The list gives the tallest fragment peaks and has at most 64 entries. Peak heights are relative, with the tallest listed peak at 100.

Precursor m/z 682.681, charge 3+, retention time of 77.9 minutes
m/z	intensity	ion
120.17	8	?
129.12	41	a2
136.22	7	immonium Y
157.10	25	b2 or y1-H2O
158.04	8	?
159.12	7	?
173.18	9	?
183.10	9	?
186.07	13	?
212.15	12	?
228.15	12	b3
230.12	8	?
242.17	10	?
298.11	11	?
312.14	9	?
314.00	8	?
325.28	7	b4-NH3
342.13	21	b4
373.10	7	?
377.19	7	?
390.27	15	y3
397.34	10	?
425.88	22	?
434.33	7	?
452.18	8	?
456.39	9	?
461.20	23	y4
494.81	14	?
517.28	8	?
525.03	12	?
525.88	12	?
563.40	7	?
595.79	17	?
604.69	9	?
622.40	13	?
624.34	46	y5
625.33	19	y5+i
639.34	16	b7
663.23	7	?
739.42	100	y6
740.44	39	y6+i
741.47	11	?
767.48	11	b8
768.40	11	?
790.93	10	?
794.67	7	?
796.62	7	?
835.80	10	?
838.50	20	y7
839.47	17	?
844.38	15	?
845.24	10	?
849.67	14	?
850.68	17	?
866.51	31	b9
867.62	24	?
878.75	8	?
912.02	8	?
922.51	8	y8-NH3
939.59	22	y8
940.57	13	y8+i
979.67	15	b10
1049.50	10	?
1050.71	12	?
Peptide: GVANPAEQVLQTVDYANTR - near certain
PTMs: none | Elemental formula: C87H140N26O31 | Calculated mass: 2045.0178 Da | Bonds covered: 12 of 18 | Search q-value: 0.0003

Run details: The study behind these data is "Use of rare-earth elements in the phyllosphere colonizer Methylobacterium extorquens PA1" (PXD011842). The sample analysed here came from Methylorubrum extorquens PA1. The study examines how rare-earth elements such as La3+ regulate methanol dehydrogenases and other proteins in the phyllosphere bacterium Methylobacterium extorquens PA1. Proteomes of bacteria recovered from Arabidopsis thaliana leaves (in planta) were compared with those of bacteria grown on plates, and La3+-regulated proteins were identified in defined media. enzyme=trypsin. MS2 spectra: HCD, acquired on Orbitrap Fusion. Fragment m/z values are accurate only to about 0.5.